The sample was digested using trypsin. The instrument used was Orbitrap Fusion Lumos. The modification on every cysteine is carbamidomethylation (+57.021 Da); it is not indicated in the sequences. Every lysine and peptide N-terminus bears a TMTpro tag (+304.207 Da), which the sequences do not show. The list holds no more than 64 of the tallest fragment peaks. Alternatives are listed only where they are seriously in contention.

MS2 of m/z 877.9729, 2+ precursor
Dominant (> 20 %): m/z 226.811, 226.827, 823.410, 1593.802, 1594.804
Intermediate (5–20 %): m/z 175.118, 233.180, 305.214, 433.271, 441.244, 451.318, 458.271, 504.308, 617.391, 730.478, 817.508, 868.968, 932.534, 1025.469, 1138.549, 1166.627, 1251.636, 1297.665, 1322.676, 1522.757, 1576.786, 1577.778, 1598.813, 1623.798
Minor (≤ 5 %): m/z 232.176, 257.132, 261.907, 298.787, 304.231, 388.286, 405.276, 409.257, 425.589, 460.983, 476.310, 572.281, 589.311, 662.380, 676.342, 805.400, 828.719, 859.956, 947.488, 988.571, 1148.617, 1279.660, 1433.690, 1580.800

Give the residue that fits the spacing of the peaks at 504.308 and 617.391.
Gap of 113.083 observed, consistent with residue mass 113.084 for leucine or isoleucine (L/I).

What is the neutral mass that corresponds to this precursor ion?
The m/z less the proton mass (1.00728), all multiplied by 2, is 1753.931 Da.

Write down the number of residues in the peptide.
Length: 13 residues.

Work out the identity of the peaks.
175.118 → y1 +R
458.271 → y4 +PSV
589.311 → y5 +M
676.342 → y6 +S
823.410 → y7 +F
1025.469 → y9 +SD
1138.549 → y10 +L
1251.636 → y11 +L
1322.676 → y12 +A
433.271 → b1 +Q
504.308 → b2 +A
617.391 → b3 +L
730.478 → b4 +L
817.508 → b5 +S
932.534 → b6 +D
1166.627 → b8 +FS
1297.665 → b9 +M
441.244 → y4-NH3
572.281 → y5-NH3
805.400 → y7-H2O
1148.617 → b8-H2O
1279.660 → b9-H2O
405.276 → a1
476.310 → a2
868.968 → precursor-H2O++
305.214 → whole tag

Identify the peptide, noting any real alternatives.
* QALLSDFSMPSVR (0.99)

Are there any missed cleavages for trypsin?
No site was missed.

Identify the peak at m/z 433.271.
The peak at m/z 433.271 belongs to b1, i.e. the first residue (Q), charge 1+.